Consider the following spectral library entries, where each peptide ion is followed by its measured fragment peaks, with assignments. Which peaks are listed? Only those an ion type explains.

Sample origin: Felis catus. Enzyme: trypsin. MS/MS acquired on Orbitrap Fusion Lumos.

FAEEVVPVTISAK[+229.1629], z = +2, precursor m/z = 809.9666
120.081 18 imm. F
191.118 9 a2
201.087 15 internal-AE
219.113 23 b2
229.118 10 internal-EV
230.170 26 tag ion
259.093 15 internal-EE
298.176 12 internal-PVT
330.130 15 internal-AEE
348.155 19 b3
358.160 10 internal-EEV
376.277 21 y1
429.198 9 internal-AEEV
447.312 10 y2
477.199 18 b4
534.345 36 y3
548.274 10 a5
576.268 11 b5
647.429 18 y4
748.478 22 y5
944.598 100 y7
ID confidence: confident, 99%